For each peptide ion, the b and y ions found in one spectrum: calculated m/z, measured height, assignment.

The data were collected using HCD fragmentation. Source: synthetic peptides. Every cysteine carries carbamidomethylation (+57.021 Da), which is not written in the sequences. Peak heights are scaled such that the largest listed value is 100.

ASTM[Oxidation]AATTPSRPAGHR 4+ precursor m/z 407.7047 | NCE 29
(159.076, 4) = b2
(175.119, 14) = y1
(293.163, 15) = y8³⁺
(390.715, 9) = y7²⁺
(407.159, 5) = b4
(439.241, 100) = y8²⁺
(440.236, 11) = y4
(478.197, 5) = b5
(485.233, 2) = b15³⁺
(489.765, 16) = y9²⁺
(537.289, 7) = y5
(540.289, 23) = y10²⁺
(575.807, 4) = y11²⁺
(611.326, 6) = y12²⁺
(684.844, 2) = y13²⁺
(877.475, 2) = y8

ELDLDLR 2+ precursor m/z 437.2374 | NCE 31
(175.119, 14) = y1
(243.134, 3) = b2
(258.661, 2) = y4²⁺
(288.203, 100) = y2
(316.174, 1) = y5²⁺
(358.161, 1) = b3
(372.716, 1) = y6²⁺
(403.230, 62) = y3
(516.314, 29) = y4
(631.341, 83) = y5
(744.425, 5) = y6

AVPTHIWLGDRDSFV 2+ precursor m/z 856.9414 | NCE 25
(118.086, 1) = y1
(171.113, 2) = b2
(506.272, 5) = b5
(619.356, 8) = b6
(672.838, 9) = y11²⁺
(724.868, 1) = b13²⁺
(771.889, 100) = y13²⁺
(795.363, 8) = y7
(798.402, 9) = b14²⁺
(805.436, 3) = b7
(821.423, 2) = y14²⁺
(908.447, 6) = y8
(918.520, 3) = b8
(1094.526, 18) = y9
(1207.611, 7) = y10
(1344.670, 2) = y11
(1542.770, 3) = y13

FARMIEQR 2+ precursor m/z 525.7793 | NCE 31
(175.119, 33) = y1
(219.113, 11) = b2
(303.178, 97) = y2
(375.214, 10) = b3
(416.727, 7) = y6²⁺
(432.220, 10) = y3
(452.245, 2) = y7²⁺
(506.254, 3) = b4
(545.304, 10) = y4
(619.338, 18) = b5
(676.345, 28) = y5
(748.381, 100) = b6
(876.440, 27) = b7

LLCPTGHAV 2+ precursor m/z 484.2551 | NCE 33
(118.086, 8) = y1
(189.123, 11) = y2
(227.175, 35) = b2
(291.156, 8) = y6²⁺
(326.182, 28) = y3
(371.171, 25) = y7²⁺
(383.204, 20) = y4
(387.206, 12) = b3
(484.251, 12) = y5
(484.259, 12) = b4
(581.304, 100) = y6
(741.335, 59) = y7
(854.419, 5) = y8

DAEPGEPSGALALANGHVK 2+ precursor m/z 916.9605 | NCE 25
(187.071, 4) = b2
(316.114, 1) = b3
(413.167, 1) = b4
(599.231, 15) = b6
(617.849, 9) = y13²⁺
(625.342, 4) = y6
(738.426, 1) = y7
(759.407, 100) = y16²⁺
(809.463, 3) = y8
(823.928, 4) = y17²⁺
(859.447, 1) = y18²⁺
(922.547, 2) = y9
(993.584, 1) = y10
(1050.605, 2) = y11
(1137.637, 1) = y12
(1234.690, 43) = y13
(1517.807, 4) = y16

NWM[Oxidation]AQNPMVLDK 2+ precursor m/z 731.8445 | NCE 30
(147.113, 40) = y1
(262.140, 56) = y2
(301.130, 72) = b2
(375.224, 54) = y3
(448.165, 38) = b3
(474.292, 27) = y4
(702.385, 74) = y6
(816.428, 49) = y7
(944.487, 31) = y8
(1015.524, 100) = y9
(1162.559, 67) = y10

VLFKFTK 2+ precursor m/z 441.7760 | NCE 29
(147.113, 15) = y1
(213.160, 24) = b2
(248.160, 9) = y2
(335.700, 9) = y5²⁺
(392.242, 27) = y6²⁺
(395.229, 28) = y3
(523.324, 21) = y4
(635.392, 2) = b5
(670.392, 100) = y5
(736.439, 2) = b6
(783.476, 35) = y6

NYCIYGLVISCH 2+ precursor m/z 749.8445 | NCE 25
(156.077, 11) = y1
(278.114, 23) = b2
(316.107, 9) = y2
(403.139, 33) = y3
(438.144, 52) = b3
(516.224, 28) = y4
(551.228, 17) = b4
(611.291, 9) = y10²⁺
(615.292, 23) = y5
(692.823, 3) = y11²⁺
(714.292, 5) = b5
(728.376, 11) = y6
(771.313, 3) = b6
(785.397, 56) = y7
(884.397, 6) = b7
(948.461, 100) = y8
(983.466, 5) = b8
(1061.545, 38) = y9
(1096.550, 3) = b9
(1221.575, 50) = y10

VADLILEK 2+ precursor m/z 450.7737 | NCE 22
(147.113, 5) = y1
(171.113, 76) = b2
(276.155, 6) = y2
(286.140, 17) = b3
(308.207, 1) = y5²⁺
(365.721, 1) = y6²⁺
(389.239, 13) = y3
(399.224, 5) = b4
(401.239, 2) = y7²⁺
(502.324, 13) = y4
(512.308, 3) = b5
(615.408, 13) = y5
(625.392, 1) = b6
(730.435, 100) = y6
(754.435, 1) = b7
(801.472, 58) = y7

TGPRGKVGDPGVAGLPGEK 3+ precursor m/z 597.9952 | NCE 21
(147.113, 1) = y1
(348.711, 1) = b7²⁺
(430.230, 1) = y4
(434.735, 3) = b9²⁺
(462.761, 2) = y10²⁺
(483.262, 1) = b10²⁺
(511.773, 1) = b11²⁺
(520.275, 1) = y11²⁺
(561.307, 1) = b12²⁺
(596.825, 1) = b13²⁺
(598.320, 100) = y13²⁺
(600.335, 1) = y6
(625.336, 1) = b14²⁺
(671.372, 1) = y7
(681.878, 1) = b15²⁺
(696.415, 1) = b7
(758.915, 1) = b17²⁺
(770.441, 1) = y8
(823.436, 1) = b18²⁺
(827.462, 1) = y9
(868.464, 1) = b9
(924.515, 1) = y10

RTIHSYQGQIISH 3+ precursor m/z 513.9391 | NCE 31
(156.077, 100) = y1
(243.109, 57) = y2
(254.653, 34) = b4²⁺
(298.169, 42) = b5²⁺
(299.171, 10) = y5²⁺
(356.193, 17) = y3
(371.240, 19) = b3
(379.701, 10) = b6²⁺
(391.711, 2) = y7²⁺
(443.730, 35) = b7²⁺
(469.277, 12) = y4
(472.241, 14) = b8²⁺
(473.243, 4) = y8²⁺
(536.270, 80) = b9²⁺
(585.289, 5) = y10²⁺
(592.812, 30) = b10²⁺
(595.331, 19) = b5
(597.336, 5) = y5
(649.354, 2) = b11²⁺
(654.357, 35) = y6
(692.870, 7) = b12²⁺
(758.394, 15) = b6
(782.416, 12) = y7
(886.453, 4) = b7
(943.474, 4) = b8
(945.479, 6) = y8
(1032.511, 5) = y9
(1071.533, 7) = b9
(1184.617, 2) = b10

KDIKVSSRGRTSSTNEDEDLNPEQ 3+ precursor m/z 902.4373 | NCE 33
(147.076, 100) = y1
(244.129, 10) = b2
(276.119, 6) = y2
(373.172, 49) = y3
(487.215, 2) = y4
(873.958, 6) = b16²⁺
(931.472, 20) = b17²⁺
(995.993, 5) = b18²⁺
(1053.506, 53) = b19²⁺
(1110.049, 11) = b20²⁺
(1167.070, 92) = b21²⁺
(1231.591, 3) = y22²⁺
(1280.118, 6) = b23²⁺